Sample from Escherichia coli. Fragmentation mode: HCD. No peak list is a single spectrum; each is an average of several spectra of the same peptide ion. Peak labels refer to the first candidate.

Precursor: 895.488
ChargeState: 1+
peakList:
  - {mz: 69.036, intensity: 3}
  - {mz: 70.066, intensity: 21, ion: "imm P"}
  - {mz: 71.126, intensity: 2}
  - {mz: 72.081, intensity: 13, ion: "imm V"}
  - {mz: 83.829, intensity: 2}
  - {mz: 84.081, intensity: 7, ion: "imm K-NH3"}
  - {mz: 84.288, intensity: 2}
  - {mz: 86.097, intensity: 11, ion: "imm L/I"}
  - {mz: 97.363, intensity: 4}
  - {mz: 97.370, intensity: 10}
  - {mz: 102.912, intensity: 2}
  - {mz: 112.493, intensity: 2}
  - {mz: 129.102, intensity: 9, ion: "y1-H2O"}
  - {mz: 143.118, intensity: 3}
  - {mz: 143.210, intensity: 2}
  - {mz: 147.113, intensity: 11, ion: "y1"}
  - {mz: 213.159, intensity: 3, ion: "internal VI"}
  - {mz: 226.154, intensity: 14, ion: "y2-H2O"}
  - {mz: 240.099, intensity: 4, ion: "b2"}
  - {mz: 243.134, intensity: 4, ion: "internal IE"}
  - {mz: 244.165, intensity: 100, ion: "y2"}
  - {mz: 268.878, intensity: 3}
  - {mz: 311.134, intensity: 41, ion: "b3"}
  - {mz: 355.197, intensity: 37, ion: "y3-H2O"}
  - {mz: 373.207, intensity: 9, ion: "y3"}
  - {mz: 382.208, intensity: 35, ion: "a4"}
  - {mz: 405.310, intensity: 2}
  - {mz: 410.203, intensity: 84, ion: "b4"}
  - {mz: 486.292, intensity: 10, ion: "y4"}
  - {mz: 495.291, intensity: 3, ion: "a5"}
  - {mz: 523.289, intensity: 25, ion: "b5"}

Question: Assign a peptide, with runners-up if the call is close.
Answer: Q(pyro)QAVIEPK [secure, 99%]